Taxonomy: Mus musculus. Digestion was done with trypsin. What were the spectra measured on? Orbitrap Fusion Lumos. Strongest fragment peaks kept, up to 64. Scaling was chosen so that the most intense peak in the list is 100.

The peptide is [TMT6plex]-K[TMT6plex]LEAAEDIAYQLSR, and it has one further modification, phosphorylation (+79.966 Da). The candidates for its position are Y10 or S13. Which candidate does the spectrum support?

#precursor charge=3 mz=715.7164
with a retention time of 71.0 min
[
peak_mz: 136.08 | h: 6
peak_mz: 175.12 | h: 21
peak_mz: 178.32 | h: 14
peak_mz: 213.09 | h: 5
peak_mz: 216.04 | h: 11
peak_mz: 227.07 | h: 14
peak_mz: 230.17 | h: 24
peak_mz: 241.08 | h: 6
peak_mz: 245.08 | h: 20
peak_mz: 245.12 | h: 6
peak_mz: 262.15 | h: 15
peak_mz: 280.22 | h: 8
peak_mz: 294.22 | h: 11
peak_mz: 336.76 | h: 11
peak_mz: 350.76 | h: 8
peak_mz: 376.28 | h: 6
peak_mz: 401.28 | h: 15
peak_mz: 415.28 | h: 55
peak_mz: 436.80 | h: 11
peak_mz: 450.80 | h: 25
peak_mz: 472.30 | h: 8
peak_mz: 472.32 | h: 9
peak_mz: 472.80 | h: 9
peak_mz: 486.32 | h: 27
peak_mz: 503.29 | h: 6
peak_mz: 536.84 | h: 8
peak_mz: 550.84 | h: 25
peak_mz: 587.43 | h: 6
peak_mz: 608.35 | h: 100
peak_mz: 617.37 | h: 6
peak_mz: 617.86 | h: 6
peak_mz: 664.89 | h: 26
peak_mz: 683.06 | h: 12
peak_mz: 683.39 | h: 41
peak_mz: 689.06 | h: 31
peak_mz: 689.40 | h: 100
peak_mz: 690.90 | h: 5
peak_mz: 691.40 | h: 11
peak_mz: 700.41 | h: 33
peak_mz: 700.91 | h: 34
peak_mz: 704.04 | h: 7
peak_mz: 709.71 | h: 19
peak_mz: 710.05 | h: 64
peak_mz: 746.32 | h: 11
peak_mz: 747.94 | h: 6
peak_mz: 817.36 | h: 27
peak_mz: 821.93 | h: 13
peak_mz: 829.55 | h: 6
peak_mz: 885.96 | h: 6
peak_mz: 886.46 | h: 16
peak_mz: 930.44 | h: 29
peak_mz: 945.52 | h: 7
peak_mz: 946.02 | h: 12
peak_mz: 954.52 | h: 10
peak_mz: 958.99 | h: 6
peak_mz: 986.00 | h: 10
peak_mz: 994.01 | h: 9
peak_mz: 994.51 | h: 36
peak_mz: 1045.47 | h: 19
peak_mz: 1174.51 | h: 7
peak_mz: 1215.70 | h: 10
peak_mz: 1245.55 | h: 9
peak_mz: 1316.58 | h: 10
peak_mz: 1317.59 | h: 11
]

It is Y10, and not S13, that fits y2 at 262.15, y4 at 503.29 and b10²⁺ at 821.93. Site: Y10. Peptide: [TMT6plex]-K[TMT6plex]LEAAEDIAY[Phospho]QLSR.

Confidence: 99%
Marked peaks: 136.08 immonium Y, 175.12 y1, 216.04 immonium Y(ph), 227.07 ED-H2O internal, 230.17 whole tag, 245.08 ED internal, 245.12 y2-NH3, 262.15 y2, 294.22 b1²⁺, 350.76 b2²⁺, 415.28 b3²⁺, 450.80 b4²⁺, 486.32 b5²⁺, 503.29 y4, 550.84 b6²⁺, 587.43 b1, 608.35 b7²⁺, 664.89 b8²⁺, 683.06 p-H3PO4³⁺, 700.41 b9²⁺, 700.91 b9²⁺ iso1, 709.71 p-H2O³⁺, 710.05 p-NH3³⁺, 746.32 y5, 817.36 y6, 821.93 b10²⁺, 829.55 b3, 885.96 b11²⁺, 930.44 y7, 1045.47 y8, 1174.51 y9, 1215.70 b7, 1245.55 y10, 1316.58 y11, 1317.59 y11 iso1